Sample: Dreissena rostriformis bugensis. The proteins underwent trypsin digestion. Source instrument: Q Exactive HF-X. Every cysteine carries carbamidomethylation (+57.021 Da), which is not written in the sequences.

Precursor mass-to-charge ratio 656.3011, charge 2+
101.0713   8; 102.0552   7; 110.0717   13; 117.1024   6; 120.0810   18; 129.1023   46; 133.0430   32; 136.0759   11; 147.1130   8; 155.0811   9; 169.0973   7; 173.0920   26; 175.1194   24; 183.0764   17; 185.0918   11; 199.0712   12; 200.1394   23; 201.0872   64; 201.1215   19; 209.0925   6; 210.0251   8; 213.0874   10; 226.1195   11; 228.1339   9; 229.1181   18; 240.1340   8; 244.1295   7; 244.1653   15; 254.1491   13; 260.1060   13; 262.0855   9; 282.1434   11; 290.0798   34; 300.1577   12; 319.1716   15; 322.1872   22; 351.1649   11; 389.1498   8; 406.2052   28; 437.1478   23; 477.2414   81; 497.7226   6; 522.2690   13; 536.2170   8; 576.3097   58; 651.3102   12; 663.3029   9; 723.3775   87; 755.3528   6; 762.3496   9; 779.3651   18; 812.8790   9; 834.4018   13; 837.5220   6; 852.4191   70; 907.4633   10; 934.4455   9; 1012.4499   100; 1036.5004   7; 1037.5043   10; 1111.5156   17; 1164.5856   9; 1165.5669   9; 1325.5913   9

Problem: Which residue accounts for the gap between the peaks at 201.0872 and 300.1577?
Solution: A residue mass of 99.0684, that of valine (V), matches the observed gap of 99.0705.

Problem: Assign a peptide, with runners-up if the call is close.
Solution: EAVCEFVASGSR
Estimated probability: 0.99

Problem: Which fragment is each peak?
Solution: 102.0552 [a1]; 120.0810 [imm. F]; 133.0430 [imm. C(cam)]; 173.0920 [a2]; 175.1194 [y1]; 183.0764 [b2-H2O]; 201.0872 [b2]; 260.1060 [VC internal]; 262.0855 [CE-CO internal]; 282.1434 [b3-H2O]; 290.0798 [CE internal]; 300.1577 [b3]; 319.1716 [y3]; 389.1498 [VCE internal]; 406.2052 [y4]; 437.1478 [CEF internal]; 477.2414 [y5]; 497.7226 [y9-H2O²⁺]; 536.2170 [VCEF internal]; 576.3097 [y6]; 723.3775 [y7]; 834.4018 [y8-H2O]; 852.4191 [y8]; 1012.4499 [y9]; 1111.5156 [y10]

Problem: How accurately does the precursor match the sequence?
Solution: With a calculated m/z of 656.3035, the error comes to -3.7 ppm.

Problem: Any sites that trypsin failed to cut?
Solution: No missed sites.

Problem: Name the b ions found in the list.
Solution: b2 and b3.